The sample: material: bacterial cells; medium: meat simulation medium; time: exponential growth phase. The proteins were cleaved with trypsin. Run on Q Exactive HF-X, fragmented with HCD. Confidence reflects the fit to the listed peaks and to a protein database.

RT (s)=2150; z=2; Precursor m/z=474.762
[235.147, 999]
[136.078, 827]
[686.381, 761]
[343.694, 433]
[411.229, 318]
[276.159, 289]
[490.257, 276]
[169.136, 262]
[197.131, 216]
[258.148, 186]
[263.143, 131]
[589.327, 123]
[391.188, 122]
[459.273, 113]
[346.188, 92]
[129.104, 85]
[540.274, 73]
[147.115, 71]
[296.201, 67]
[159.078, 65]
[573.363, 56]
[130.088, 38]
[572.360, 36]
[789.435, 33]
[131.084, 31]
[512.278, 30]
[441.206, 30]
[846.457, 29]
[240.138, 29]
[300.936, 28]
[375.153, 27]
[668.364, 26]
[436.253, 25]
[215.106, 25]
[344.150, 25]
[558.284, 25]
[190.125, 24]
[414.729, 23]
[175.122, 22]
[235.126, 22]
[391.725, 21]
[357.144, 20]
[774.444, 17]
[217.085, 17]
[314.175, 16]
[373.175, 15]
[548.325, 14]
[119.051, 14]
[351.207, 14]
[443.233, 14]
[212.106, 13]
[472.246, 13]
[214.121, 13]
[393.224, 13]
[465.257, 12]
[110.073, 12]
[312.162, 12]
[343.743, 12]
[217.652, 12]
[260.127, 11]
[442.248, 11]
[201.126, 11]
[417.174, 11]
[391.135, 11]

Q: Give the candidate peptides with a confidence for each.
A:
1. YVPVVDEK (0.99)

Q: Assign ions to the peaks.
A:
y(1)-H2O: 129.10
y(1)-NH3: 130.09
imm. Y: 136.08
y(1): 147.12
int(VP-CO): 169.14
int(VP): 197.13
int(VD): 215.11
a(2): 235.15
y(2)-H2O: 258.15
b(2): 263.14
y(2): 276.16
int(VPV): 296.20
int(VVD): 314.18
y(6)^2: 343.69
int(VDE): 344.15
y(3)-H2O: 373.18
y(3): 391.19
int(PVVD): 411.23
y(4)-H2O: 472.25
y(4): 490.26
int(PVVDE): 540.27
y(5): 589.33
y(6)-H2O: 668.36
y(6): 686.38

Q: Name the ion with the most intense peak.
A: Ion: a(2). m/z: 235.147. Corresponds to the first 2 residues (YV), charge 1+, minus CO.